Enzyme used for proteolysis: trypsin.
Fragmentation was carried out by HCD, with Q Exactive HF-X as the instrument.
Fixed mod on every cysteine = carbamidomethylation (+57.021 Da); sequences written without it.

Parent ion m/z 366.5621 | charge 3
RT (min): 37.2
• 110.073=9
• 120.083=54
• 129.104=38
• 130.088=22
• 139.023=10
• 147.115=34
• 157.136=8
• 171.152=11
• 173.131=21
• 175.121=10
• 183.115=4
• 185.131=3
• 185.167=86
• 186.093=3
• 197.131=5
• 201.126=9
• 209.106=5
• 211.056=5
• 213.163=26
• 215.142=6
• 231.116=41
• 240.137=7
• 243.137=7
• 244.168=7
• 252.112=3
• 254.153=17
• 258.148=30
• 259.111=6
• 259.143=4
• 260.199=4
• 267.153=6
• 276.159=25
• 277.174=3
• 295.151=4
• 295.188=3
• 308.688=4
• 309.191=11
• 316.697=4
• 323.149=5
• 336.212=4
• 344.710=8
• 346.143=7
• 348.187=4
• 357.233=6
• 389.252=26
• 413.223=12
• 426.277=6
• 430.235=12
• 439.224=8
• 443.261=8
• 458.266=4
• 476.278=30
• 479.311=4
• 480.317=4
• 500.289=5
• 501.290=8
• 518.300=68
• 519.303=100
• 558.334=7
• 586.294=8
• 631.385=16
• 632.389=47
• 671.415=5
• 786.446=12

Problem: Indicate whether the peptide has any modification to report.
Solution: No modifications to list.

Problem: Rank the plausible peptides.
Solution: IVVDIKGPEK
ID confidence: 99%
Alternative assignments: none

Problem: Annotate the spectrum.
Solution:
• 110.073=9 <?>
• 120.083=54 <?>
• 129.104=38 <y1-H2O>
• 130.088=22 <y1-NH3>
• 139.023=10 <?>
• 147.115=34 <y1>
• 157.136=8 <?>
• 171.152=11 <?>
• 173.131=21 <?>
• 175.121=10 <?>
• 183.115=4 <?>
• 185.131=3 <?>
• 185.167=86 <a2>
• 186.093=3 <?>
• 197.131=5 <?>
• 201.126=9 <?>
• 209.106=5 <?>
• 211.056=5 <?>
• 213.163=26 <b2>
• 215.142=6 <?>
• 231.116=41 <?>
• 240.137=7 <?>
• 243.137=7 <?>
• 244.168=7 <?>
• 252.112=3 <?>
• 254.153=17 <?>
• 258.148=30 <y2-H2O>
• 259.111=6 <?>
• 259.143=4 <?>
• 260.199=4 <?>
• 267.153=6 <?>
• 276.159=25 <y2>
• 277.174=3 <?>
• 295.151=4 <?>
• 295.188=3 <?>
• 308.688=4 <?>
• 309.191=11 <?>
• 316.697=4 <?>
• 323.149=5 <?>
• 336.212=4 <y6++>
• 344.710=8 <?>
• 346.143=7 <?>
• 348.187=4 <?>
• 357.233=6 <?>
• 389.252=26 <?>
• 413.223=12 <?>
• 426.277=6 <?>
• 430.235=12 <y4>
• 439.224=8 <?>
• 443.261=8 <y8++>
• 458.266=4 <?>
• 476.278=30 <?>
• 479.311=4 <?>
• 480.317=4 <?>
• 500.289=5 <?>
• 501.290=8 <?>
• 518.300=68 <?>
• 519.303=100 <?>
• 558.334=7 <y5>
• 586.294=8 <?>
• 631.385=16 <?>
• 632.389=47 <?>
• 671.415=5 <y6>
• 786.446=12 <y7>